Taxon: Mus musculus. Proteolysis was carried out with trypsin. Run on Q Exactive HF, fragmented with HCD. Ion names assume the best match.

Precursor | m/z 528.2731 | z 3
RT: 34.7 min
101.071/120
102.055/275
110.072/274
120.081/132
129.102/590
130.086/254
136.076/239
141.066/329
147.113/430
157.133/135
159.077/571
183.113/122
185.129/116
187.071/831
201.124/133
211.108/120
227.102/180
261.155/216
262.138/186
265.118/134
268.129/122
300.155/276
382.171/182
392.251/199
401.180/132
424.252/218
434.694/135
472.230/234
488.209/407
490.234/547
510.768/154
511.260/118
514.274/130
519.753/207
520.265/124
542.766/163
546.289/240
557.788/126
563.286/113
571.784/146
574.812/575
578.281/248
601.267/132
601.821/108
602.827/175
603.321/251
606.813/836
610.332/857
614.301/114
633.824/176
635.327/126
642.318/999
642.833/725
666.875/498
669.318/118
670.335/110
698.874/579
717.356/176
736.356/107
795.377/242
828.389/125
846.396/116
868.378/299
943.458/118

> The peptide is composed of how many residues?
Its length is 13 residues.

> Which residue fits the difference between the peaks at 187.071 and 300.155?
Here the gap is 113.084, a match for leucine or isoleucine (L/I) with its residue mass of 113.084.

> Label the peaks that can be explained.
- imm. Q, 101.071
- imm. E, 102.055
- y1-H2O, 129.102
- y1-NH3, 130.086
- imm. Y, 136.076
- y1, 147.113
- a2, 159.077
- b2, 187.071
- b3, 300.155
- y6-CH4SO++, 392.251
- y6++, 424.252
- y9-CH4SO++, 574.812
- y9++, 606.813
- y10-NH3++, 633.824
- y11-CH4SO++, 666.875
- y11++, 698.874

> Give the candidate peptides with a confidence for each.
GELASYDM(+15.99)QLRRK, probability 99%

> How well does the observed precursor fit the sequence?
Theoretical m/z 528.2717; mass error +2.6 ppm.

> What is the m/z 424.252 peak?
The ion y6++ gives the peak at m/z 424.252; it corresponds to the last 6 residues (MQLRRK), charge 2+.